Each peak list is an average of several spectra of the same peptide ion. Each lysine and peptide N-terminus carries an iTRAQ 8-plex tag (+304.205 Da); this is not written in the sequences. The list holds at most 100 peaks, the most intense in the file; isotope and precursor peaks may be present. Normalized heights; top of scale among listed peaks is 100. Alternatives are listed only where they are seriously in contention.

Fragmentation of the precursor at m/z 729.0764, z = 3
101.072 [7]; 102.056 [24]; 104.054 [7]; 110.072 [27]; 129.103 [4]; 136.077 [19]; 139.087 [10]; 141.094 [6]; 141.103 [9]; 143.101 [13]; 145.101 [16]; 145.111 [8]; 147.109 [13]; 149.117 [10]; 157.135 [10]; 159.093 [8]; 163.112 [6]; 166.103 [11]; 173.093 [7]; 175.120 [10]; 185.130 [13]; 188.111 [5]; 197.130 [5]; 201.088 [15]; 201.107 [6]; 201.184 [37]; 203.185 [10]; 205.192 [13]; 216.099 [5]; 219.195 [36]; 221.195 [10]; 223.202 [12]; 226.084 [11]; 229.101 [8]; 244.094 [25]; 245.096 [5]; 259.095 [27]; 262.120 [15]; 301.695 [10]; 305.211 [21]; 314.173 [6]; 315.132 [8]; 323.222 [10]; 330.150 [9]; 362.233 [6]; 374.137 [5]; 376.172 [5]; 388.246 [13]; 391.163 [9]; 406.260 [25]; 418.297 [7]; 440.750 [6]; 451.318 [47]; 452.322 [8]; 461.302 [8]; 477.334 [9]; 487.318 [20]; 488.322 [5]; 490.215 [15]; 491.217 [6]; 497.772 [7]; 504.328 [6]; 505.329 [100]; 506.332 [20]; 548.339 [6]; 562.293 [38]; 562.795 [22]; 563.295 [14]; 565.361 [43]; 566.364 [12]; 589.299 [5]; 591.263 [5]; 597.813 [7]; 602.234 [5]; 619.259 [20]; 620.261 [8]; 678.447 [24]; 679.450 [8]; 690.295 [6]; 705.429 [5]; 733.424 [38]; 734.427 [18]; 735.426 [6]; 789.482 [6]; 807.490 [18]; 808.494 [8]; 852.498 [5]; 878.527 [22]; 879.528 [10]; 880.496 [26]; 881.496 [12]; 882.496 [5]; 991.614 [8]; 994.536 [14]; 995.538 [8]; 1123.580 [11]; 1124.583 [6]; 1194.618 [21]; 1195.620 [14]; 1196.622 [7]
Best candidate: TVPMFNEALAELNK (99%)
Formula: C84[13C]14H161N23[15N]2O28S
Source protein: Small ribosomal subunit protein uS2 (rpsB, P0A7V0)
Organism: Escherichia coli
Residues whose order the peaks leave open: P3-M4
Fragment annotation: 102.06 (Imm-E) | 104.05 (Imm-M) | 305.21 (tag ion) | 314.17 (int(EAL)) | 315.13 (int(NEA)) | 376.17 (int(PMF)) | 391.16 (int(FNE)) | 406.26 (b1) | 451.32 (y1) | 452.32 (y1 13C) | 477.33 (a2) | 487.32 (b2-H2O) | 488.32 (b2-H2O 13C) | 490.22 (int(PMFN)) | 491.22 (int(PMFN) 13C) | 505.33 (b2) | 506.33 (b2 13C) | 548.34 (y2-NH3) | 565.36 (y2) | 566.36 (y2 13C) | 619.26 (int(PMFNE)) | 620.26 (int(PMFNE) 13C) | 678.45 (y3) | 679.45 (y3 13C) | 690.30 (int(PMFNEA)) | 705.43 (a4) | 733.42 (b4) | 734.43 (b4 13C) | 735.43 (b4 13C2) | 789.48 (y4-H2O) | 807.49 (y4) | 808.49 (y4 13C) | 852.50 (a5) | 878.53 (y5) | 879.53 (y5 13C) | 880.50 (b5) | 881.50 (b5 13C) | 882.50 (b5 13C2) | 991.61 (y6) | 994.54 (b6) | 995.54 (b6 13C) | 1123.58 (b7) | 1124.58 (b7 13C) | 1194.62 (b8) | 1195.62 (b8 13C) | 1196.62 (b8 13C2)

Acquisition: Material from Escherichia coli was analysed. Fragmentation was carried out by HCD.